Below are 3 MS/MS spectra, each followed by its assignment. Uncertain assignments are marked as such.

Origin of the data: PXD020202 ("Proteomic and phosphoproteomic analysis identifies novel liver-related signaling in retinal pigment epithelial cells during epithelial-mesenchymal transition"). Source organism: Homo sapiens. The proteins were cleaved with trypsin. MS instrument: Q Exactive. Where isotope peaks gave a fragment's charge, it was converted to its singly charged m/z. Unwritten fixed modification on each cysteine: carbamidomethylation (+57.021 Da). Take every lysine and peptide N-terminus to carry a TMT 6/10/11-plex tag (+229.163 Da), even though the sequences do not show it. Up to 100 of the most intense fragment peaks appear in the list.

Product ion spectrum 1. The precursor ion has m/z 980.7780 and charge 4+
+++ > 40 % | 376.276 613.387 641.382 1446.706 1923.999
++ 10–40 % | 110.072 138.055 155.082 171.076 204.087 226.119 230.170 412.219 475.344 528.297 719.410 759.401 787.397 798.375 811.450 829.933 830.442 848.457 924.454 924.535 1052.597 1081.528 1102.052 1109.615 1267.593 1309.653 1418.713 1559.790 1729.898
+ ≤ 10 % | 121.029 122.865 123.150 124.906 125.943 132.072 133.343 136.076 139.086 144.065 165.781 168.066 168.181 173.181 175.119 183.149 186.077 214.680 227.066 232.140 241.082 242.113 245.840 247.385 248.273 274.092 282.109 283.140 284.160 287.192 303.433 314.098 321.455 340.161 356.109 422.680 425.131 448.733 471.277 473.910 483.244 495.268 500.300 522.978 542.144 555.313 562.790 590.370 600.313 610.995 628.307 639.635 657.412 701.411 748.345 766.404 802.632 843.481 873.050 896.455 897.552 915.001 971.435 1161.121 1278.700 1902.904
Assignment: GPSGIP[+15.9949]GLQGP[+15.9949]AGPIGPQGLP[+15.9949]GLKGEP[+15.9949]GLP[+15.9949]GP[+15.9949]PGEGR (prob. 0.10); alternatively GPSGIP[+15.9949]GLQGP[+15.9949]AGP[+15.9949]IGPQGLPGLKGEP[+15.9949]GLP[+15.9949]GPP[+15.9949]GEGR (prob. 0.10); alternatively GPSGIP[+15.9949]GLQGPAGP[+15.9949]IGPQGLP[+15.9949]GLKGEP[+15.9949]GLP[+15.9949]GP[+15.9949]PGEGR (prob. 0.10); alternatively none of these (prob. 0.70)
The doubt is over which residue is modified.
Assignments (top candidate):
- 175.119: y(1)+
- 226.119: AGP internal
- 230.170: cleaved tag
- 232.140: y(2)+
- 242.113: PSG internal
- 283.140: GPQ internal
- 284.160: GIP[+15.9949] internal
- 287.192: b(1)+
- 340.161: GPQG internal
- 412.219: P[+15.9949]GLQ internal
- 471.277: b(3)+
- 500.300: a(4)+
- 528.297: b(4)+
- 613.387: a(5)+
- 628.307: y(6)+
- 641.382: b(5)+
- 657.412: LKGE internal
- 798.375: y(8)+
- 811.450: b(7)+
- 924.535: b(8)+
- 1052.597: b(9)+
- 1081.528: y(11)+
- 1109.615: b(10)+
- 1267.593: y(13)+

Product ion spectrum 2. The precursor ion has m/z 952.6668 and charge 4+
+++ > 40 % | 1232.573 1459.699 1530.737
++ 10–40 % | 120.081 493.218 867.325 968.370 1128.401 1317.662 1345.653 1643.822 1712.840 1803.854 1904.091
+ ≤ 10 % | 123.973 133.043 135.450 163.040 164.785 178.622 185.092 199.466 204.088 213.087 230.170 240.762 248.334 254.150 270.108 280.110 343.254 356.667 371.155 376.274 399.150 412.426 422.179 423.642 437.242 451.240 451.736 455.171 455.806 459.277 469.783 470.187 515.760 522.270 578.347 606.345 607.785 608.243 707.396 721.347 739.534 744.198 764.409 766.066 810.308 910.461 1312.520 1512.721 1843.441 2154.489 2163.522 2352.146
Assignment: QTFTGHESDINAICFFPN[+0.9840]GEAICTGSDDASCR (prob. 0.60); alternatively QTFTGHESDINAICFFPNGEAICTGSDDASCR as its M+1 isotope (prob. 0.25)
Deamidation and a 13C precursor both add about 1 Da.
Assignments (top candidate):
- 120.081: imm. F
- 133.043: imm. C(cam)
- 185.092: PN[+0.9840]-CO internal
- 213.087: PN[+0.9840] internal
- 230.170: cleaved tag
- 270.108: PN[+0.9840]G internal
- 399.150: PN[+0.9840]GE internal
- 422.179: y(3)+
- 451.240: b(6)++
- 455.171: CFF internal
- 459.277: b(2)+
- 470.187: PN[+0.9840]GEA internal
- 493.218: y(4)+
- 515.760: b(7)++
- 578.347: a(3)+
- 606.345: b(3)+
- 607.785: b(9)-H2O++
- 608.243: y(5)+
- 707.396: b(4)+
- 721.347: b(11)-H2O++
- 764.409: b(5)+
- 810.308: y(7)+
- 867.325: y(8)+
- 968.370: y(9)+
- 1128.401: y(10)+
- 1232.573: b(9)+
- 1312.520: y(12)+
- 1317.662: a(10)+
- 1345.653: b(10)+
- 1459.699: b(11)+
- 1512.721: b(12)-H2O+
- 1530.737: b(12)+
- 1643.822: b(13)+
- 1803.854: b(14)+

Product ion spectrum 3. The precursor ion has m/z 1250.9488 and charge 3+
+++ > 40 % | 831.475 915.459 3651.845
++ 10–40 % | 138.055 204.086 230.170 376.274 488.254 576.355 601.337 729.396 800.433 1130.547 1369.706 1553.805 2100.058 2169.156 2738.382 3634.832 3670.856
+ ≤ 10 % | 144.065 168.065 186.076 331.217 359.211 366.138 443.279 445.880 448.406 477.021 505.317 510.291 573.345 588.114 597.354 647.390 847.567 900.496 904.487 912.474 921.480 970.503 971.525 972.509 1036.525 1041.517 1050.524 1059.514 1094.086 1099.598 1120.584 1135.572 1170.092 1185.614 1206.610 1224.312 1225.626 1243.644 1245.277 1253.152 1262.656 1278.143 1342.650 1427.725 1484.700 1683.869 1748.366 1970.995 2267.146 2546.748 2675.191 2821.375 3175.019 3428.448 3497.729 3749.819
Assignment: EELQAN[+0.9840]GS[+79.9663]APAADKEEPAAAGSGAASPSAAEK (prob. 0.55); alternatively EELQANGSAPAADKEEPAAAGSGAAS[+79.9663]PSAAEK as its M+1 isotope (prob. 0.35)
Assignments (top candidate):
- 230.170: cleaved tag
- 331.217: a(1)+
- 359.211: b(1)+
- 376.274: y(1)+
- 488.254: b(2)+
- 505.317: y(2)+
- 573.345: a(3)+
- 576.355: y(3)+
- 601.337: b(3)+
- 647.390: y(4)+
- 729.396: b(4)+
- 800.433: b(5)+
- 831.475: y(6)+
- 900.496: y(7)-H2O+
- 912.474: b(14)-H3PO4++
- 915.459: b(6)+
- 971.525: y(8)-H2O+
- 972.509: y(8)-NH3+
- 1094.086: y(19)++
- 1099.598: y(10)-H2O+
- 1243.644: y(12)-H2O+
- 1245.277: precursor-NH3+++
- 1262.656: y(23)-NH3++
- 1369.706: y(26)-H3PO4++
- 1553.805: y(16)-H2O+
- 2169.156: y(19)-H2O+
- 2738.382: y(26)-H3PO4+